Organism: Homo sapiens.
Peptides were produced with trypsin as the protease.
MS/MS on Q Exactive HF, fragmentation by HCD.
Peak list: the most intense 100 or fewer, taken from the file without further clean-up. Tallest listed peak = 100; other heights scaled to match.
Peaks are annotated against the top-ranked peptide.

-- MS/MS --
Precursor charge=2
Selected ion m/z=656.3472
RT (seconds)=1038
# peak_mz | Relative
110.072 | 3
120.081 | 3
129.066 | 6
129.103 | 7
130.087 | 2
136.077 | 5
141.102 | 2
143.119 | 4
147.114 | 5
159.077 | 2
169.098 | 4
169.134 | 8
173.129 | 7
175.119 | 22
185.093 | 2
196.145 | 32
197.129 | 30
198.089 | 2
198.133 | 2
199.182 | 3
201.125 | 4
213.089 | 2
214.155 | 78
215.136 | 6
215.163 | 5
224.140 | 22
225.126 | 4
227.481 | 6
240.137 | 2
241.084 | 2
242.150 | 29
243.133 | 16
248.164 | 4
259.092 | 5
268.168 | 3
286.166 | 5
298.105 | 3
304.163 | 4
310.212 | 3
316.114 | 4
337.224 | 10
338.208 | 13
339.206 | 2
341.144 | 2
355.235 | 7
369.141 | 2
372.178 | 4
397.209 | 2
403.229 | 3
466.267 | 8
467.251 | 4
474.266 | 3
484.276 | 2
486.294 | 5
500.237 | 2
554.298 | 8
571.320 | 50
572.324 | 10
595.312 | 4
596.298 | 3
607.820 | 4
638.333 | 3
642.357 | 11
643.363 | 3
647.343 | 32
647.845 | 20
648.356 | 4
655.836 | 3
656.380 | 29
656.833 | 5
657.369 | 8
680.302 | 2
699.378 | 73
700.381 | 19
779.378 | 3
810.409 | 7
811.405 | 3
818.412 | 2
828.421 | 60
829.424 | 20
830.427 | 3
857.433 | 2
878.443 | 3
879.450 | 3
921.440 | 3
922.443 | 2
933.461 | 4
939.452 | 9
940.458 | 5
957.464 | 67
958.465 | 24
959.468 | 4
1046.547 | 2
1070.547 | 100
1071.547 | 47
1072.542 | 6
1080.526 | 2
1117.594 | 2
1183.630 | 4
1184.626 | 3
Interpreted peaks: [(147.114, "y(1)"), (828.421, "y(7)"), (957.464, "y(8)"), (1070.547, "y(9)"), (1183.630, "y(10)"), (242.150, "b(2)"), (355.235, "b(3)"), (484.276, "b(4)"), (129.103, "y(1)-H2O"), (130.087, "y(1)-NH3"), (201.125, "y(2)-NH3"), (810.409, "y(7)-H2O"), (939.452, "y(8)-H2O"), (224.140, "b(2)-H2O"), (225.126, "b(2)-NH3"), (337.224, "b(3)-H2O"), (338.208, "b(3)-NH3"), (466.267, "b(4)-H2O"), (467.251, "b(4)-NH3"), (595.312, "b(5)-NH3"), (214.155, "a(2)"), (647.343, "precursor-H2O^2"), (243.133, "int LE"), (647.845, "precursor-H2O^2+i"), (829.424, "y(7)+i"), (830.427, "y(7)+2i"), (940.458, "y(8)-H2O+i"), (958.465, "y(8)+i"), (959.468, "y(8)+2i"), (1071.547, "y(9)+i"), (1072.542, "y(9)+2i"), (1184.626, "y(10)+i")]
Candidates: {"QLLEQPQAE[+57.0215]AK": "low, 60%", "something else": "low, 40%"}